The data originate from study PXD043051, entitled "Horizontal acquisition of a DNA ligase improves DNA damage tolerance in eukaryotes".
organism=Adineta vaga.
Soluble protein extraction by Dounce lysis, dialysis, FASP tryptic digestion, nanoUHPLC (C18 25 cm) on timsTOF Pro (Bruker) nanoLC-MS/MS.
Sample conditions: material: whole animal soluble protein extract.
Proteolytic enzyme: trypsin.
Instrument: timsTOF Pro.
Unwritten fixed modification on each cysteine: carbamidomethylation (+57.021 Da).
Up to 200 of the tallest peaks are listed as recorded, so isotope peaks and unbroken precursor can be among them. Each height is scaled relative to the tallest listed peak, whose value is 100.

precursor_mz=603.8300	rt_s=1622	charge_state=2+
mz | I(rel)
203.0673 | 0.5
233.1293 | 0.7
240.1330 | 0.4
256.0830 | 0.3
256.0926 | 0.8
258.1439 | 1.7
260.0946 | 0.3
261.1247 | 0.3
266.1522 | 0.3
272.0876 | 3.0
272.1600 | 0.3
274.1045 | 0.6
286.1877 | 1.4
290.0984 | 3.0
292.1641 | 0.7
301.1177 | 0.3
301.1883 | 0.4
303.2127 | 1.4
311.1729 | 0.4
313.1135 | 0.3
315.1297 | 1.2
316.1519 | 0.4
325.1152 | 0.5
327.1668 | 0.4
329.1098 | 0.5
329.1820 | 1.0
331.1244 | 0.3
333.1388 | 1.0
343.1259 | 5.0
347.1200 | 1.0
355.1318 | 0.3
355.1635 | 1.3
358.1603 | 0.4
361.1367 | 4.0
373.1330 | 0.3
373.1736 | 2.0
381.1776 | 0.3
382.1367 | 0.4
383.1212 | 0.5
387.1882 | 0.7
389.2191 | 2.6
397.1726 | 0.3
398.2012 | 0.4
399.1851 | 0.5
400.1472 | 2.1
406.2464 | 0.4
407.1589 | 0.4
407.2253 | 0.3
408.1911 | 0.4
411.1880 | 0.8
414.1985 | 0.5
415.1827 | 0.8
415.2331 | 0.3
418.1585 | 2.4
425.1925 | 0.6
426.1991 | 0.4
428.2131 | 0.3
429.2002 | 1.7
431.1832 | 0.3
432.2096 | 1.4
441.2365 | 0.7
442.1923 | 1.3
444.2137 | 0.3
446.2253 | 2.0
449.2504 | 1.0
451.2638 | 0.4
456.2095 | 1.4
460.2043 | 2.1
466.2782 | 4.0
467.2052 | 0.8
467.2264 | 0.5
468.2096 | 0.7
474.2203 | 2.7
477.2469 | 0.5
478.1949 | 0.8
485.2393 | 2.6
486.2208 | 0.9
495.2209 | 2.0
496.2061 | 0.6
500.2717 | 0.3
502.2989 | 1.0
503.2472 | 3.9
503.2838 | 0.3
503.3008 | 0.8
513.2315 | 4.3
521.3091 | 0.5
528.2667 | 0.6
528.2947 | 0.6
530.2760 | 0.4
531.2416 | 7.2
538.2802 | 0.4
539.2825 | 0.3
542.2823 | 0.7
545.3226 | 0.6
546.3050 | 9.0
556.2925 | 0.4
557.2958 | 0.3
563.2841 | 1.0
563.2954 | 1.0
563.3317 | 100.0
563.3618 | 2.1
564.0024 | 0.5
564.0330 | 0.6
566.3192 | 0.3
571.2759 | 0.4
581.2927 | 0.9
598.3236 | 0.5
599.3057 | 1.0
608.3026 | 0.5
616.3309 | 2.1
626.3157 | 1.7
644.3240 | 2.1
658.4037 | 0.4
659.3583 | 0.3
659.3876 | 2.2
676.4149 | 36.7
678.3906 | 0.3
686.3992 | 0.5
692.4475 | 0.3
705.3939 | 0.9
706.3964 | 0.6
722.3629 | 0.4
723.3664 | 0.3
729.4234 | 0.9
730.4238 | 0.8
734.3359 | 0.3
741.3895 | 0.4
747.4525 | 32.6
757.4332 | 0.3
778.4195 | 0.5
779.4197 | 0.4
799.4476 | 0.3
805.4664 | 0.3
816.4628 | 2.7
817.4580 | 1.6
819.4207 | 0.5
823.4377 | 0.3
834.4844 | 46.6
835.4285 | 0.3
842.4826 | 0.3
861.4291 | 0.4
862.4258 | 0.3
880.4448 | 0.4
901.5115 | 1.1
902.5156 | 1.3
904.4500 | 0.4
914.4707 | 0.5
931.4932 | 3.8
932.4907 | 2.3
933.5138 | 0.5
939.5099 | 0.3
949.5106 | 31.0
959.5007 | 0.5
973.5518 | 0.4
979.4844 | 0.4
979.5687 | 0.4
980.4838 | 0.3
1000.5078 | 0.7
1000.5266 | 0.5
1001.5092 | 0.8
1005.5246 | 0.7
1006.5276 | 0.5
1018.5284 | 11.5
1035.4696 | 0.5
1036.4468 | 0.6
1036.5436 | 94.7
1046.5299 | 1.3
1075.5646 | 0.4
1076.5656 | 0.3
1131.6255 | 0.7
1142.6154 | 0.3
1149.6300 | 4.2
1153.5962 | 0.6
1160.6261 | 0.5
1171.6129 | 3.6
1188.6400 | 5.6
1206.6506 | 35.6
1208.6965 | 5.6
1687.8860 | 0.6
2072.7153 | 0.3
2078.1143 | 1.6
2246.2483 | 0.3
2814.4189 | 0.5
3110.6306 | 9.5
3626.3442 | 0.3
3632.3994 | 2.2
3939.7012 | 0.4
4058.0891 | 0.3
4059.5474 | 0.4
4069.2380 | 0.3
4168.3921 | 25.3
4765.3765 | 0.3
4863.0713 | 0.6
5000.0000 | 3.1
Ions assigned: 203.0673 internal SD | 233.1293 internal PY-28 | 240.1330 b3-18 | 256.0926 internal DSA-18 | 258.1439 b3 | 261.1247 internal PY | 272.0876 internal SDS-18 | 272.1600 internal SAL | 274.1045 internal DSA | 286.1877 y2-17 | 290.0984 internal SDS | 292.1641 internal YK | 303.2127 y2 | 316.1519 internal ISD | 355.1635 b4-18 | 361.1367 internal SDSA | 373.1736 b4 | 387.1882 internal DSAL | 389.2191 internal PYK | 432.2096 a5 | 442.1923 b5-18 | 449.2504 y3-17 | 460.2043 b5 | 466.2782 y3 | 503.2472 a6 | 513.2315 b6-18 | 531.2416 b6 | 545.3226 y4-18 | 546.3050 y4-17 | 563.3317 y4 | 616.3309 a7 | 626.3157 b7-18 | 644.3240 b7 | 659.3876 y5-17 | 676.4149 y5 | 747.4525 y6 | 834.4844 y7 | 904.4500 b9 | 931.4932 y8-18 | 932.4907 y8-18+i | 949.5106 y8 | 1018.5284 y9-18 | 1036.5436 y9 | 1131.6255 y10-18 | 1149.6300 y10 | 1206.6506 precursor
Peptide call: GISDSALPYKR
Conf.: almost certain
Not ruled out: none
Elemental formula: C53H87N15O17
Monoisotopic mass: 1205.6404 Da
Mass error: +4.1 ppm
Order not fixed by the main ion series: K10-R11